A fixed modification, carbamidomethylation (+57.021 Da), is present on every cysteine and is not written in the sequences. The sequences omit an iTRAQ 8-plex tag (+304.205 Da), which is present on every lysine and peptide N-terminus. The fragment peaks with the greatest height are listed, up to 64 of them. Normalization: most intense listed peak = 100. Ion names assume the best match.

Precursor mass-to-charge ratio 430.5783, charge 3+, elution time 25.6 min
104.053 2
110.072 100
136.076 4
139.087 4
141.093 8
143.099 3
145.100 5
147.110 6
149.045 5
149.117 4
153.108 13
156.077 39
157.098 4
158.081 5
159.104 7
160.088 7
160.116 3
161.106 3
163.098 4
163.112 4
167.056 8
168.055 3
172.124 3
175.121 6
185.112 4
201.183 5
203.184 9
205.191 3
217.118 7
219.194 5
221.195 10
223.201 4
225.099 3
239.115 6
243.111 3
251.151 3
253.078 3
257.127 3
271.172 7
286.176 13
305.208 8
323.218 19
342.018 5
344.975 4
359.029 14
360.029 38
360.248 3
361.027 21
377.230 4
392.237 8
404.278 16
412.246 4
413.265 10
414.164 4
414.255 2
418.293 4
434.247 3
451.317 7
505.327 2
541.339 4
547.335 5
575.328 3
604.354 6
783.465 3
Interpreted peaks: 110.072 -> imm. H, 156.077 -> y1, 239.115 -> y2-H2O, 257.127 -> y2, 271.172 -> b2^2+, 392.237 -> b4^2+, 404.278 -> b1, 541.339 -> b2, 783.465 -> b4
Sequence: VHLEIHTH (high, 90%)
Calculated mass: 1288.7195 Da | Share of listed intensity explained: 35% | Bond coverage: 5 of 7 | Protein match: Beta-1,3-glucan-binding protein (P81182) | Protein positions: 440-447 | Organism: Penaeus vannamei

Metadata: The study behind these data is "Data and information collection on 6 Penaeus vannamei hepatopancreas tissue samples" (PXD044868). Species of origin: Penaeus vannamei. The sample: material: hepatopancreas; treatment: white spot syndrome virus infection; time: 12 h post infection. Digestion: trypsin. The data come from Q Exactive HF.